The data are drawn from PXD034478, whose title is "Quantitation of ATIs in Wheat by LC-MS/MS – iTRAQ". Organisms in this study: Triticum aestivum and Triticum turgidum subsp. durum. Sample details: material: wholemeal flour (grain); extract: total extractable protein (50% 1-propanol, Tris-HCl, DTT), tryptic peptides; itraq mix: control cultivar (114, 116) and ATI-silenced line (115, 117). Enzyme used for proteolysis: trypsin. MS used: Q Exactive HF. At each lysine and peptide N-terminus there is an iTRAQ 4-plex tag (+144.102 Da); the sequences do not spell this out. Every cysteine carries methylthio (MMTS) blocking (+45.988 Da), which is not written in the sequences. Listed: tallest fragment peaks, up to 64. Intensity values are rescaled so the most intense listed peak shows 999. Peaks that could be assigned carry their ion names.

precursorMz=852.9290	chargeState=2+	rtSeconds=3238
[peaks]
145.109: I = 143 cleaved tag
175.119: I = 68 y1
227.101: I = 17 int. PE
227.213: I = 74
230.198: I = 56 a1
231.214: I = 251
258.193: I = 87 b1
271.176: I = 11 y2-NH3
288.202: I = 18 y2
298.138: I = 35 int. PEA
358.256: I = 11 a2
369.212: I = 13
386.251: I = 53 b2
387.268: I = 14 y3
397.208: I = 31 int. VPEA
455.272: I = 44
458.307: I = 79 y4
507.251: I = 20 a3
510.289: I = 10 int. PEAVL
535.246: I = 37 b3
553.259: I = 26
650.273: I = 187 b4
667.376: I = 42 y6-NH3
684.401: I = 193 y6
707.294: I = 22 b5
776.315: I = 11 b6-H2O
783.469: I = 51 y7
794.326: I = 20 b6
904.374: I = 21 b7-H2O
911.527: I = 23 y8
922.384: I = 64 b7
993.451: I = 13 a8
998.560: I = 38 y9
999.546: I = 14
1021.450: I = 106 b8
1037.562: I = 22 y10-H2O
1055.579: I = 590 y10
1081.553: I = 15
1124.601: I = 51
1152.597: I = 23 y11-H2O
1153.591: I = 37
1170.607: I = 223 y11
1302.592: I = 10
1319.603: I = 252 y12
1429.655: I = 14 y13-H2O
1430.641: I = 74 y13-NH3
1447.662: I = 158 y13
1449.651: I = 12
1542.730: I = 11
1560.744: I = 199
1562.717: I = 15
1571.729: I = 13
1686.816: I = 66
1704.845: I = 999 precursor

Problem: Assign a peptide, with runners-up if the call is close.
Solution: LQCN[Deamidated]GSQVPEAVLR (prob. 99%)

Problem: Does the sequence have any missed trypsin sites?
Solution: No site was missed.

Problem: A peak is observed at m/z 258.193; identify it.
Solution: For m/z 258.193, the assignment is b1: the first residue (L), charge 1+.